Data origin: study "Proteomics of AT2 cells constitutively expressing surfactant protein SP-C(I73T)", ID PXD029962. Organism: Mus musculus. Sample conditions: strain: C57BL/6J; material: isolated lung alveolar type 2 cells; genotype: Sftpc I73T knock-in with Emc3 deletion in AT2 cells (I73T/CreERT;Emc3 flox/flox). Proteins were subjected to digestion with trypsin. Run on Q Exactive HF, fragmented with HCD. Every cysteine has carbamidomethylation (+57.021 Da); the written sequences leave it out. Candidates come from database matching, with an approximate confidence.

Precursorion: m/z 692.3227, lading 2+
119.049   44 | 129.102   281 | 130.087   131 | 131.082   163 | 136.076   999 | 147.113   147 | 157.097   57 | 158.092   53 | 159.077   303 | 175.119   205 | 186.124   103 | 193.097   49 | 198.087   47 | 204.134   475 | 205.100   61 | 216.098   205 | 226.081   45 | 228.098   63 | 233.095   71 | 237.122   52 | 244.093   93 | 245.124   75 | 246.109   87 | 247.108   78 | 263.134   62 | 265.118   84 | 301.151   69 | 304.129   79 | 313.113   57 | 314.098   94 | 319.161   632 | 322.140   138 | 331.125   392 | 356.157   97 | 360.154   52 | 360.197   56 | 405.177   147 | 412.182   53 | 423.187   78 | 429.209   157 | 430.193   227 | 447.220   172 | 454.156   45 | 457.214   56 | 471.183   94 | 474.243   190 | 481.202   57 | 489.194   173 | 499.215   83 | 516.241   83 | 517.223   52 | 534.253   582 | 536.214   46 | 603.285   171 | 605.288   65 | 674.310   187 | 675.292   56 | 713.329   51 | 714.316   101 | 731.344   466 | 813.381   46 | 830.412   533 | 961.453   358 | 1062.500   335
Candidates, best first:
#1 TGYTMVQENGQR (99%)
Intensity explained: 51%; Bond coverage: 9 of 11; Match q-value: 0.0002; Measured neutral mass: 1382.631 Da
Fragment annotation:
131.08  a2
136.08  Imm-Y
158.09  y1-NH3
159.08  b2
175.12  y1
205.10  internal-TM-CO
216.10  internal-EN-CO
226.08  internal-EN-H2O
233.10  internal-TM
237.12  internal-YT-CO
244.09  internal-EN
247.11  internal-YT-H2O
265.12  internal-YT
304.13  b3-H2O
322.14  b3
360.20  y3
405.18  b4-H2O
423.19  b4
457.21  y4-NH3
474.24  y4
536.21  b5-H2O
603.29  y5
713.33  y6-H2O
714.32  y6-NH3
731.34  y6
813.38  y7-NH3
830.41  y7
961.45  y8
1062.50  y9